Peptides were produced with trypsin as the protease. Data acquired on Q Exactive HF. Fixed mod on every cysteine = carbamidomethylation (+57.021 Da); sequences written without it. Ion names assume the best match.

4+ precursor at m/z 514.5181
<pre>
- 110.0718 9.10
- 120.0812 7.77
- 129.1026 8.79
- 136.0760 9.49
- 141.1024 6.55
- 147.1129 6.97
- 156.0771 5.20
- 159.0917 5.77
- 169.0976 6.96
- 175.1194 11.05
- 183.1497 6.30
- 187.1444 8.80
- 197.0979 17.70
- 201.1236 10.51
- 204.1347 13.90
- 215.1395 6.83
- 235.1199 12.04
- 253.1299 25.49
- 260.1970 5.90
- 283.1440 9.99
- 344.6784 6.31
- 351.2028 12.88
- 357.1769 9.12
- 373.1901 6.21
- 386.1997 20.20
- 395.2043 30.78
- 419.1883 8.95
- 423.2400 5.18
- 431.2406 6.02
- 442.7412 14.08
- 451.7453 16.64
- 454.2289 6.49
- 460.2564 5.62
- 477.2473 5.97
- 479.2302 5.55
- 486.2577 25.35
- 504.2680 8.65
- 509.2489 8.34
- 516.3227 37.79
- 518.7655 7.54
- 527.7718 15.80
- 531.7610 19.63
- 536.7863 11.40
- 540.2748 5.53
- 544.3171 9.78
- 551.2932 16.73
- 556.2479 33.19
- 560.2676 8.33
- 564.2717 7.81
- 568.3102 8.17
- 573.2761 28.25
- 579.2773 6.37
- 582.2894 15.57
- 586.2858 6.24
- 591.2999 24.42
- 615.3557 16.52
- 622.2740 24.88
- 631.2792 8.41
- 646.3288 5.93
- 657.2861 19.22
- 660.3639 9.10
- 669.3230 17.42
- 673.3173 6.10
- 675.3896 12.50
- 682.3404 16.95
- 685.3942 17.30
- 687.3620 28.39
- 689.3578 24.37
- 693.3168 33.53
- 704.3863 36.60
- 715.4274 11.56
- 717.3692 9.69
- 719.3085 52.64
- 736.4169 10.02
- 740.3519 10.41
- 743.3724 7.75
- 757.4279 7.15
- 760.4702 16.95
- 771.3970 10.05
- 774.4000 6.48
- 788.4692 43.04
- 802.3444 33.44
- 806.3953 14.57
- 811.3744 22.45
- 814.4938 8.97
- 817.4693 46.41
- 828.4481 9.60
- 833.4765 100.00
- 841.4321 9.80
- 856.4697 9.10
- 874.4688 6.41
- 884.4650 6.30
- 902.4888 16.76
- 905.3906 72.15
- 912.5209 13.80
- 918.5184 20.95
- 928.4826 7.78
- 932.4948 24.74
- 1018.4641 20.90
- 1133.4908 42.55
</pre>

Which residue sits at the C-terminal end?
Histidine, i.e. H.

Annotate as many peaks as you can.
156.08 -> y1 +H, 253.13 -> y2 +P, 551.29 -> b5, 344.68 -> b6^2 +H, 395.20 -> b7^2 +T, 902.49 -> b8 +I, 451.75 -> b8^2, 531.76 -> b9^2 +C, 582.29 -> b10^2 +T, 687.36 -> b12^2 +PL, 235.12 -> y2-H2O, 564.27 -> y5-NH3, 874.47 -> y8-H2O, 771.40 -> b7-H2O, 386.20 -> b7-H2O^2, 884.47 -> b8-H2O, 442.74 -> b8-H2O^2, 573.28 -> b10-H2O^2, 110.07 -> imm. H

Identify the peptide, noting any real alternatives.
HSVNLHTICTPLTTQVPH [99%]

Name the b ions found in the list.
b5, b6, b7, b8, b9, b10 and b12.

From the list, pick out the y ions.
y1 and y2.